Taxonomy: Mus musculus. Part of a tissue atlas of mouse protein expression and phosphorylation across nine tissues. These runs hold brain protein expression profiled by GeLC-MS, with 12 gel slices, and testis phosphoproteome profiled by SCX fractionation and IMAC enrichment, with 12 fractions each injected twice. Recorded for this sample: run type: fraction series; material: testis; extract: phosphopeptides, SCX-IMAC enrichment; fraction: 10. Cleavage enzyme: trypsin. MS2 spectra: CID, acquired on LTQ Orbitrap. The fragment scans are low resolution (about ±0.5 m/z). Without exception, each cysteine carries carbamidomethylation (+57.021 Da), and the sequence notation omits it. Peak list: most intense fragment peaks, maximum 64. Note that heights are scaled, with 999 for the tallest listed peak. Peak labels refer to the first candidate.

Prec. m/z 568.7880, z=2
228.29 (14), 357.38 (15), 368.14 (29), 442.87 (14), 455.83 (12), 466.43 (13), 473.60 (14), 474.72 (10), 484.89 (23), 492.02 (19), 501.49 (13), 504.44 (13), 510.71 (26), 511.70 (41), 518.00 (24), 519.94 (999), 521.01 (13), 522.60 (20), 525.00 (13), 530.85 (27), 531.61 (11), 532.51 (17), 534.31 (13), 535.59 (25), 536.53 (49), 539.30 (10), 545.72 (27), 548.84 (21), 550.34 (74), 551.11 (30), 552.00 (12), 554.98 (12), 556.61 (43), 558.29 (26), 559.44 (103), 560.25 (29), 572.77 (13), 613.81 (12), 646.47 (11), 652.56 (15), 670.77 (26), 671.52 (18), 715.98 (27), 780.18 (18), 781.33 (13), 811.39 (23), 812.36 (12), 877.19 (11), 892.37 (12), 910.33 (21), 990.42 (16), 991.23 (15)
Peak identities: 811.39 = y8-H3PO4 | 910.33 = y9-H3PO4 | 368.14 = b4-H3PO4 | 519.94 = prec-H3PO4^2 | 559.44 = prec-H2O^2 | 812.36 = y8-H3PO4 isotope
Putative peptide: KVAS(ph)GEQPLK
Confidence: 0.99
Molecular formula: C46H82N13O18P
Calculated mass: 1135.5638 Da
Error: -2.1 ppm
Intensity explained: 56%
Order not shown by the fragments: K1-K10